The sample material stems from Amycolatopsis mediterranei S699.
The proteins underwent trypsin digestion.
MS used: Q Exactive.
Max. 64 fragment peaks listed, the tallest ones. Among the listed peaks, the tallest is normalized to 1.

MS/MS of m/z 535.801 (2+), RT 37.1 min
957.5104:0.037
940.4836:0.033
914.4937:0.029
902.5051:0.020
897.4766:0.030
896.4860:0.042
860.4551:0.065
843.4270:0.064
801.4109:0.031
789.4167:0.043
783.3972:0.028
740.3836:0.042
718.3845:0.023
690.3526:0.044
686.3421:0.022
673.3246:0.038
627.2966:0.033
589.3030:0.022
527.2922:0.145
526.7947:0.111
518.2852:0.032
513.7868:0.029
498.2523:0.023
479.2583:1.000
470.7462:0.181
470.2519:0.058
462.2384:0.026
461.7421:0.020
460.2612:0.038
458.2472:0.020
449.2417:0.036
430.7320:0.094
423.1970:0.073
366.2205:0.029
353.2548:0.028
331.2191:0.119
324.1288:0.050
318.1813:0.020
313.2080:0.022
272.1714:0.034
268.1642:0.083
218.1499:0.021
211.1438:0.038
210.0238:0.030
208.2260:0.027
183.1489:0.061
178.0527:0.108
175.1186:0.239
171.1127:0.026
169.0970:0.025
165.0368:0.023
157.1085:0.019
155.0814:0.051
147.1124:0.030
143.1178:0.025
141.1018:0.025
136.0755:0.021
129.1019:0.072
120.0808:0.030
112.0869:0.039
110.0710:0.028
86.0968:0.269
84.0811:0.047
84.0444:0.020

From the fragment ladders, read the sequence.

Precursor at m/z 535.801 and 2+, hence neutral mass 1069.587 Da.

Series: y; read from: C-terminus; start: water plus a proton (19.018):
y1 175.1186: +156.1008 = R
y2 331.2191: +156.1005 = R
y3 460.2612: +129.0421 = E
y4 589.3030: +129.0418 = E
y5 690.3526: +101.0496 = T
y7 860.4551: +170.1025 = a mass that would fit A + V, or G + L/I
y8 957.5104: +97.0553 = P
Delta mass, final y ion to intact peptide (MH+): 113.08 = L/I

The b series is read from the N-terminus and starts from a proton (1.007):
b2 211.1438: +210.1365 = a mass that would fit L/I + P
b3 268.1642: +57.0204 = G
b(n) 740.3836: +472.2194 = a gap, not read here
b(n) 896.4860: +156.1024 = R
Taking water and the last b ion from MH+ leaves 156.10 = R

From b 268.1642, y 690.3526 and the neutral mass: 113.09 = L/I

The assignment is IPGLTEERR, and calculation gives its mass as 1069.588 Da. Note that the steps do not separate L from I.

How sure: 99%
Marked peaks: imm E-H2O at 84.0444, imm L/I at 86.0968, imm R-NH3 at 112.0869, GL-CO internal at 143.1178, PG internal at 155.0814, y1-H2O+ at 157.1085, GL internal at 171.1127, y1+ at 175.1186, a2+ at 183.1489, b2+ at 211.1438, b3+ at 268.1642, y2-H2O+ at 313.2080, y2+ at 331.2191, y7++ at 430.7320, y3+ at 460.2612, y8-H2O++ at 470.2519, y8-NH3++ at 470.7462, y8++ at 479.2583, PGLTE internal at 498.2523, parent-H2O++ at 526.7947, parent-NH3++ at 527.2922, y4+ at 589.3030, PGLTEE internal at 627.2966, y5-NH3+ at 673.3246, y5+ at 690.3526, b7+ at 740.3836, y7-NH3+ at 843.4270, y7+ at 860.4551, b8+ at 896.4860, y8-NH3+ at 940.4836, y8+ at 957.5104